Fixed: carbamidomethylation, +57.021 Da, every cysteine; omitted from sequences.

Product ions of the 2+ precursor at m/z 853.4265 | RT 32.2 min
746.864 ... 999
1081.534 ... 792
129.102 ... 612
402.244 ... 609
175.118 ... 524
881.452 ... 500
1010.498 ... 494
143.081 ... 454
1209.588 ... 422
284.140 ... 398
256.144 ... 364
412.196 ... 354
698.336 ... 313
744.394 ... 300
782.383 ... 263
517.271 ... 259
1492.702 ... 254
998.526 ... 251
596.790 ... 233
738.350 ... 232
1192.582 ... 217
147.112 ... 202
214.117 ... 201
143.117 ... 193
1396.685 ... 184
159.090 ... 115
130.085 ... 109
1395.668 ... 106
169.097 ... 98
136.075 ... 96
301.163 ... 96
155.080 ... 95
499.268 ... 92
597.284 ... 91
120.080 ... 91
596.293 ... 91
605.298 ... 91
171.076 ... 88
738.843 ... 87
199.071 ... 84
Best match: AAAPWQAEHNIDVQR 0.99
PTMs: none
Formula: C74H112N24O23
Calculated mass: 1704.8332 Da
Precursor error: +3.1 ppm
Intensity explained: 74%
Backbone bonds with an ion: 11 of 14
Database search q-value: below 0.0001
Protein: Uncharacterized protein (PTTT1_LOCUS54474, A0A8J9SI47)
Protein's organism: Phaeodactylum tricornutum
Observed mass: 1704.838 Da
Assignments: 175.118 [y1+], 402.244 [y3+], 517.271 [y4+], 744.394 [y6+], 881.452 [y7+], 1010.498 [y8+], 1081.534 [y9+], 1209.588 [y10+], 605.298 [y10++], 1395.668 [y11+], 698.336 [y11++], 746.864 [y12++], 782.383 [y13++], 143.081 [b2+], 214.117 [b3+], 596.293 [y10-H2O++], 596.790 [y10-NH3++], 738.350 [y12-NH3++], 169.097 [internal AP], 256.144 [internal PW-CO], 284.140 [internal PW], 412.196 [internal PWQ], 159.090 [imm. W]

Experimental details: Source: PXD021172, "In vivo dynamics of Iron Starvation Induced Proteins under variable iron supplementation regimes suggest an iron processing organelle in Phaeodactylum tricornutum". Sample from Phaeodactylum tricornutum. The digesting enzyme was trypsin. The instrument used was Q Exactive Plus.